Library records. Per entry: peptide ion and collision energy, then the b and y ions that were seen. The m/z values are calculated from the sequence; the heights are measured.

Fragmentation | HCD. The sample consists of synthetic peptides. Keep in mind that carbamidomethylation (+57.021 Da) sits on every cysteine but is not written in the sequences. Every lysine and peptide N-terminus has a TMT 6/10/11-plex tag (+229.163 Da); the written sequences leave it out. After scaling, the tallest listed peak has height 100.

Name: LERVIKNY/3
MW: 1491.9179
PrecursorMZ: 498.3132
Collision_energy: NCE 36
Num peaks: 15
182.081 10 y1+
296.124 14 y2+
314.703 57 b3++
343.254 38 b1+
364.237 10 b4++
420.779 10 b5++
472.297 76 b2+
511.321 38 y6++
575.843 19 y7++
628.398 5 b3+
653.382 100 y3+
727.466 5 b4+
766.466 48 y4+
840.550 24 b5+
865.534 38 y5+

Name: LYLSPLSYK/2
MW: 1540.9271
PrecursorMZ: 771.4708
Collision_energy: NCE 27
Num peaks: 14
343.254 73 b1+
376.276 31 y1+
506.318 55 b2+
539.339 22 y2+
619.402 77 b3+
626.371 23 y3+
706.434 93 b4+
836.508 100 y5+
916.570 11 b6+
923.540 82 y6+
1003.603 15 b7+
1036.624 31 y7+
1166.666 12 b8+
1199.687 49 y8+

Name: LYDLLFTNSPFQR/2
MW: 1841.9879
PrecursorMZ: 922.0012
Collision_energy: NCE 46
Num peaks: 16
175.119 29 y1+
303.178 6 y2+
343.254 33 b1+
450.246 1 y3+
506.318 12 b2+
547.299 14 y4+
621.345 100 b3+
634.331 6 y5+
734.429 37 b4+
748.374 3 y6+
847.513 20 b5+
849.421 3 y7+
994.581 3 b6+
996.490 3 y8+
1109.574 2 y9+
1222.658 4 y10+

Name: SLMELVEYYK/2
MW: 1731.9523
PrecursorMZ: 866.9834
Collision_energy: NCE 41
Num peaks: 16
317.202 60 b1+
376.276 36 y1+
430.286 49 b2+
539.339 27 y2+
561.327 40 b3+
690.369 100 b4+
702.402 22 y3+
803.453 50 b5+
831.445 17 y4+
902.522 21 b6+
930.513 10 y5+
1031.564 18 b7+
1043.597 5 y6+
1172.640 3 y7+
1194.628 3 b8+
1303.681 2 y8+